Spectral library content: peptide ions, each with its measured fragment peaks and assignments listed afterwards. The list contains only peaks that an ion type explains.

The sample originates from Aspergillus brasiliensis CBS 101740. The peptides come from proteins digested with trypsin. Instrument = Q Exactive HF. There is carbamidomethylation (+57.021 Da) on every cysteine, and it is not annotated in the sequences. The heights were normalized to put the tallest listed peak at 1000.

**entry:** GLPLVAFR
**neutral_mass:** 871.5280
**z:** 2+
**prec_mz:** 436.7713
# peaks
70.066,842 imm. P | 86.097,294 imm. L/I | 120.081,32 imm. F | 143.118,726 a2 | 171.112,121 b2 | 175.119,143 y1 |
183.149,852 internal LP-CO | 211.144,489 internal LP | 268.166,39 b3 | 305.160,57 y2-NH3 | 310.212,62 internal PLV | 322.187,41 y2 |
351.718,501 y6++ | 376.197,48 y3-NH3 | 381.247,32 b4 | 393.223,287 y3 | 492.292,1000 y4 | 605.376,545 y5 |
702.429,274 y6
$$$$
Reliability: 0.99

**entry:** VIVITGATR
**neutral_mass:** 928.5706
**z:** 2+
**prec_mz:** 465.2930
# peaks
72.081,375 imm. V | 86.097,809 imm. L/I | 175.119,123 y1 | 185.165,1000 a2 | 187.144,163 internal IT-CO | 213.160,682 b2 |
215.139,110 internal IT | 259.140,43 y2-NH3 | 312.229,109 b3 | 314.208,33 internal VIT | 404.225,128 y4 | 505.272,486 y5 |
618.358,427 y6 | 717.426,606 y7
$$$$
Reliability: 0.99

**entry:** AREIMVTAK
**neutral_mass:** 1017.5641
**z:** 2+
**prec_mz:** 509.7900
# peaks
72.081,141 imm. V | 74.061,142 imm. T | 84.081,260 imm. K-NH3 | 86.097,331 imm. L/I | 129.102,1000 y1-H2O | 130.086,348 y1-NH3 |
147.112,567 y1 | 218.150,249 y2 | 319.198,150 y3 | 470.279,124 b4 | 601.317,202 b5 | 700.382,174 b6 |
801.430,170 b7
$$$$
Reliability: 0.99

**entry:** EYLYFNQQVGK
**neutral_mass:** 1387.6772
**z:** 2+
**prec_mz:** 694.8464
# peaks
101.071,152 imm. Q | 102.055,96 a1 | 120.081,137 imm. F | 129.102,336 y1-H2O | 136.076,1000 imm. Y | 204.134,296 y2 |
265.117,861 a2 | 275.101,138 b2-H2O | 293.113,646 b2 | 303.201,110 y3 | 371.164,76 internal NQQ | 388.186,135 b3-H2O |
518.232,82 internal FNQQ | 542.295,85 y5-NH3 | 673.361,198 y6 | 820.425,267 y7
$$$$
Reliability: 0.99